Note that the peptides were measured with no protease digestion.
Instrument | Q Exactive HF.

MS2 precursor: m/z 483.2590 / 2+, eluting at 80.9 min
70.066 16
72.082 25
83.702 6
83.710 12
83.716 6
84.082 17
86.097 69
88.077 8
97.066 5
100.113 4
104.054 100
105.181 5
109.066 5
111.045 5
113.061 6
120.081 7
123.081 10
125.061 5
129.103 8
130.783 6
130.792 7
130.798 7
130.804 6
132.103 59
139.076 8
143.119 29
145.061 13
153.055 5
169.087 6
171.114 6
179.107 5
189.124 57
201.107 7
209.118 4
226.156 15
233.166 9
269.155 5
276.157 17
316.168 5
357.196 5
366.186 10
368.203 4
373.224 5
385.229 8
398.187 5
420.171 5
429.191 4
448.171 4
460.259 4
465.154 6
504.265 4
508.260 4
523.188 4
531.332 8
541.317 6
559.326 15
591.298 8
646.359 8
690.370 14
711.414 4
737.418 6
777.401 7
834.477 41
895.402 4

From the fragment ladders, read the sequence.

With m/z 483.2590 and charge 2+, the precursor has a neutral mass of 964.503 Da.

In the y series, reading runs from the C-terminus and begins at water plus a proton (19.018):
y1 132.103: +113.085 = L/I
y2 189.124: +57.021 = G
y3 276.157: +87.033 = S
y? 737.418: +461.261 = an unassigned stretch
y? 834.477: +97.059 = P
From: last y ion; to: whole peptide (MH+); difference: 131.03 = M

The b-ion series, read from the N-terminus, with a start of 1.007 (one proton):
b? 357.196: +356.189 = an unassigned stretch
b? 504.265: +147.069 = F
b? 591.298: +87.033 = S
b? 690.370: +99.072 = V
b? 777.401: +87.031 = S
End of the b ladder to MH+ - H2O: 170.10 = a gap (could be A + V, or G + L/I, in either order)

Across the two ladders, b 357.196 to the complement of y 737.418: 128.10 = K

MPKFSVSGL, calculated mass 964.505 Da, is the peptide that was matched. Caveat: nothing in these steps tells L from I.

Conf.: confident, 99%
Peak labels: 70.066 [P immonium] | 72.082 [V immonium] | 84.082 [K-NH3 immonium] | 86.097 [L/I immonium] | 104.054 [M immonium] | 120.081 [F immonium] | 132.103 [y1] | 145.061 [int SG] | 171.114 [y2-H2O] | 189.124 [y2] | 201.107 [a2] | 226.156 [int PK] | 276.157 [y3] | 357.196 [b3] | 373.224 [int PKF] | 460.259 [int PKFS] | 504.265 [b4] | 559.326 [int PKFSV] | 591.298 [b5] | 646.359 [int PKFSVS] | 690.370 [b6] | 737.418 [y7] | 777.401 [b7] | 834.477 [y8]